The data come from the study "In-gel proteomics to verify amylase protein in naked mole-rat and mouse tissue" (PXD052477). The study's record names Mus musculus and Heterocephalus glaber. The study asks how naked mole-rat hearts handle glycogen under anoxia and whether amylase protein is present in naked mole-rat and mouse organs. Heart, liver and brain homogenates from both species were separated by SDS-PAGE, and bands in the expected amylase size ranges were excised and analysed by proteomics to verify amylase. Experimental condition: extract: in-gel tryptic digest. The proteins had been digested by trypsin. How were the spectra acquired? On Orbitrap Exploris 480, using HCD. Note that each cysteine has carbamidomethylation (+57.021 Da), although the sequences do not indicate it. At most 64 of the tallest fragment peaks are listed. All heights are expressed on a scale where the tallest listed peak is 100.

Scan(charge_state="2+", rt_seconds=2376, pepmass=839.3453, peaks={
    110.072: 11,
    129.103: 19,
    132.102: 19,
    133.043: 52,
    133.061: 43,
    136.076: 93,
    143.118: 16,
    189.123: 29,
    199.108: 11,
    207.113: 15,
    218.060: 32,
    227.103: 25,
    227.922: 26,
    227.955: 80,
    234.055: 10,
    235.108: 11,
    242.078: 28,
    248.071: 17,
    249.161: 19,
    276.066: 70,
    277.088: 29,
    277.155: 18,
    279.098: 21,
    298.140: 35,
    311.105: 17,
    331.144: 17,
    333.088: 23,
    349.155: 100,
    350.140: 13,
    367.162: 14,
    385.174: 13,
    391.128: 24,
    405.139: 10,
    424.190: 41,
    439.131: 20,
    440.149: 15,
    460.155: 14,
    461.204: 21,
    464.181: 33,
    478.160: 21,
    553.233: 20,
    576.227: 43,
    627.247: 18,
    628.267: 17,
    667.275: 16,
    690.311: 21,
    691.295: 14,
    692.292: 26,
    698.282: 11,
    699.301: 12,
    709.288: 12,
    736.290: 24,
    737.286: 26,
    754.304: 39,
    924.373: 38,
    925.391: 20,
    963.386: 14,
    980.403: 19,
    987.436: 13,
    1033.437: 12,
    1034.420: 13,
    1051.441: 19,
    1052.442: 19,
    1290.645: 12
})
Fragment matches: y1 +L at 132.102, y2 +G at 189.123, y3 +C at 349.155, y4 +D at 464.181, y5 +Y at 627.247, y6 +A at 698.282, y8 +PE at 924.373, b2 +LY at 277.155, b3 +M(+15.99) at 424.190, b4 +E at 553.233, b5 +N at 667.275, b6 +S at 754.304, b8 +PE at 980.403, b9 +A at 1051.441, y3-H2O at 331.144, b6-CH4SO at 690.311, b6-NH3 at 737.286, b8-NH3 at 963.386, b9-CH4SO at 987.436, b9-H2O at 1033.437, b9-NH3 at 1034.420, a2 at 249.161, int PEA at 298.140, int DCG at 333.088, int SPEA at 385.174, int M(+15.99)EN at 391.128, int YDC at 439.131, int YM(+15.99)E at 440.149, int PEAY at 461.204, int M(+15.99)ENS at 478.160, int PEAYD at 576.227, immonium C(cam) at 133.043, immonium Y at 136.076, b9 13C at 1052.442
ID: LYM(+15.99)ENSPEAYDCGL, near certain
Molecular formula: C71H104N16O27S2; Bond coverage: 11 of 13; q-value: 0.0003; Protein match: Glutathione S-transferase omega (Gsto1, G5C8J3); Location: 226-239; Stretches of unproven order: L1-Y2, P7-E8